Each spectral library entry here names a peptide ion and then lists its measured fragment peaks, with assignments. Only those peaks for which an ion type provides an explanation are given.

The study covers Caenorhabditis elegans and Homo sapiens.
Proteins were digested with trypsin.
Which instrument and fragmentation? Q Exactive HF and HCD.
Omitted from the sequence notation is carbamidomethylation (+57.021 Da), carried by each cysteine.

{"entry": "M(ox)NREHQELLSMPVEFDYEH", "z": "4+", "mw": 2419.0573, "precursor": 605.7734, "mz_values": [169.13,197.13,267.11,285.12,406.68,448.18,471.20,527.74,563.21,584.28,618.79,627.80,710.27,821.31,839.33], "intensity_values": [24,17,14,13,19,12,89,72,15,30,100,42,13,11,13], "annotation": ["int PV-CO","int PV","y2-H2O","y2","b6++","y3","b7++","b8++","y4","b9++","b10-H2O++","b10++","y5","y6-H2O","y6"]}
Certainty: highly likely, 90%
Could also be: MNREH(ox)QELLSMPVEFDYEH, less likely, 5%

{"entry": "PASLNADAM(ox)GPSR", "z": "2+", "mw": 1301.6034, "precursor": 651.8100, "mz_values": [141.10,169.10,173.13,175.12,201.12,228.13,238.12,256.13,351.21,416.22,466.23,570.30,634.30,685.33,749.33,756.36,820.37,870.41,934.41,983.49,1047.49,1070.52,1134.52,1141.56,1205.56], "intensity_values": [90,100,22,35,18,32,36,98,18,30,16,33,40,27,27,24,33,57,47,15,14,47,33,23,14], "annotation": ["a2","b2","int SL-CO","y1","int SL","a3","b3-H2O","b3","b4-H2O","y4","b5-NH3","y6-CH4SO","y6","y7-CH4SO","y7","y8-CH4SO","y8","y9-CH4SO","y9","y10-CH4SO","y10","y11-CH4SO","y11","y12-CH4SO","y12"]}
Certainty: almost certain, 98%

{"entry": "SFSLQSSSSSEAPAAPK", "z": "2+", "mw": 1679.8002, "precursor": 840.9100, "mz_values": [120.08,129.10,130.09,147.11,169.10,173.13,201.12,207.11,235.11,244.17,304.13,315.20,322.14,483.29,554.33,857.44,1031.50,1118.54,1246.59], "intensity_values": [63,52,30,71,20,42,34,64,100,76,57,18,50,76,31,17,29,60,31], "annotation": ["Imm-F","y1-H2O","y1-NH3","y1","int AP","int SL-CO","int SL","a2","b2","y2","b3-H2O","y3","b3","y5","y6","y9","y11","y12","y13"]}
Certainty: almost certain, 99%

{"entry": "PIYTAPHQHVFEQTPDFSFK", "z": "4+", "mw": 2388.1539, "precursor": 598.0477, "mz_values": [183.15,185.09,211.14,213.09,277.12,294.18,360.15,370.68,374.21,381.21,474.24,475.26,523.27,528.28,572.80,643.31,740.36,841.41], "intensity_values": [100,9,46,28,8,20,11,26,14,22,11,9,30,40,15,21,76,10], "annotation": ["a2","int PD-CO","b2","int PD","int FE","y2","int PDF","y6++","b3","y3","b12+++","b4","b9++","y4","b10++","y5","y6","y7"]}
Certainty: almost certain, 99%